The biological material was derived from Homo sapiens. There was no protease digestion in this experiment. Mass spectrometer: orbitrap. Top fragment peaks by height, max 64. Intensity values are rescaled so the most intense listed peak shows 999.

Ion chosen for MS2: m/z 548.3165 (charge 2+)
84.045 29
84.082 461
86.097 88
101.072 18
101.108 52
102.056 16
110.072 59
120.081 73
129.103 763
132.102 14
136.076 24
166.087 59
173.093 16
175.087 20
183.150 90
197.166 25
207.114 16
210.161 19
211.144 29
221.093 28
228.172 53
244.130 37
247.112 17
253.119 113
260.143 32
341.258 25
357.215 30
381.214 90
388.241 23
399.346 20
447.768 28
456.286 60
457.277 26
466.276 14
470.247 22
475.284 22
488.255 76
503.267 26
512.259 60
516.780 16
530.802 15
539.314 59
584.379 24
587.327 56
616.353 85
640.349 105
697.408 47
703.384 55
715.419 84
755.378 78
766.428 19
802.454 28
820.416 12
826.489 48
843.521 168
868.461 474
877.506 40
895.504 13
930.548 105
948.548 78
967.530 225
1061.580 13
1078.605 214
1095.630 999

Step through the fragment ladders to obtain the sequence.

The 2+ precursor ion, m/z 548.3165, has neutral mass 1094.618 Da.

y series | from C-terminus | start H2O + H+ (19.018):
y1 166.087: +147.069 = F
y2 253.119: +87.032 = S
y3 381.214: +128.095 = K
y4 512.259: +131.045 = M
y5 640.349: +128.090 = K
y6 755.378: +115.029 = D
y7 868.461: +113.083 = L/I
y8 967.530: +99.069 = V
Last y ion to MH+: 128.10 = K

Reading from the N-terminal end, the b series starts at a proton (1.007):
b2 228.172: +227.165 = a gap (could be K + V, in either order)
b3 341.258: +113.086 = L/I
b4 456.286: +115.028 = D
b5 584.379: +128.093 = K
b6 715.419: +131.040 = M
b7 843.521: +128.102 = K
b8 930.548: +87.027 = S
Subtracting water and the last b ion from MH+: 147.07 = F

Result: KVLDKMKSF, 1094.616 Da (calculated). Telling L from I takes more than these masses.

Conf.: 0.99
Annotated peaks: precursor at 1095.630, y(7) at 868.461, immonium K-NH3 at 84.082, y(8) at 967.530, b(7) at 843.521, y(2) at 253.119, y(5) at 640.349, b(8) at 930.548, y(3) at 381.214, immonium L/I at 86.097, b(6) at 715.419, y(6) at 755.378, internal LDKM at 488.255, immonium F at 120.081, y(4) at 512.259, b(4) at 456.286, precursor-H2O²⁺ at 539.314, y(1) at 166.087, b(2) at 228.172, a(1) at 101.108, b(7)-NH3 at 826.489, b(6)-H2O at 697.408, internal LDK at 357.215, b(2)-NH3 at 211.144, internal DKMK at 503.267, b(3) at 341.258, b(5) at 584.379, internal KMK at 388.241, b(2)-H2O at 210.161